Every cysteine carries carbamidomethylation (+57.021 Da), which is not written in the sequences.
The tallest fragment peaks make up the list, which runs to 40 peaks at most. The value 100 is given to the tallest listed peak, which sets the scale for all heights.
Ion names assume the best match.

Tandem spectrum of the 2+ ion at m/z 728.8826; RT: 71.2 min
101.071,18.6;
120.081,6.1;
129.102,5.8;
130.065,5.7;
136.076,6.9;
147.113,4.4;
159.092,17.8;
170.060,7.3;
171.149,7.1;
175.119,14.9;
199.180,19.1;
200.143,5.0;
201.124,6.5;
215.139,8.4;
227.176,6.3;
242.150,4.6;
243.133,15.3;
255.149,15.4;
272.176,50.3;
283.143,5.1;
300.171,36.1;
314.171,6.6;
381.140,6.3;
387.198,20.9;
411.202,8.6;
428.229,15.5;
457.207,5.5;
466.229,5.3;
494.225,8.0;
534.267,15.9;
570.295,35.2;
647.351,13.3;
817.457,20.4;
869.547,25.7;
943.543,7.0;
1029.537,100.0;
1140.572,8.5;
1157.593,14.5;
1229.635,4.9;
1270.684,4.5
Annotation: 175.119 y1, 387.198 y3, 534.267 y4, 647.351 y5, 817.457 y7, 1029.537 y9, 1157.593 y10, 1270.684 y11, 300.171 b2, 428.229 b3, 1140.572 y10-NH3, 570.295 y10-H2O^2, 411.202 b3-NH3, 272.176 a2, 199.180 internal-LL-CO, 227.176 internal-LL, 242.150 internal-LQ, 101.071 imm(Q), 120.081 imm(F), 159.092 imm(W)
Proposed peptide: WLQPDGLLFPDR
How sure: near certain, 98%
Mass error: -0.3 ppm | Share of listed intensity explained: 73% | Backbone bonds with an ion: 8 of 11 | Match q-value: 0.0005 | Protein match: type I protein arginine methyltransferase (PSYICH_LOCUS11237, A0A9P0D1L1) | Protein positions: 213-224 | Organism: Psylliodes chrysocephalus | Order not shown by the fragments: P4-D5, G6-L7, P10-D11

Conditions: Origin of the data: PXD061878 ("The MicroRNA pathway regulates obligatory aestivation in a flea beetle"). Sample organism: Psylliodes chrysocephalus. Sample details: material: whole body, adult females (pool of 4). Peptides were generated by digestion with trypsin. The mass spectrometer used was Q Exactive, with HCD as the fragmentation method.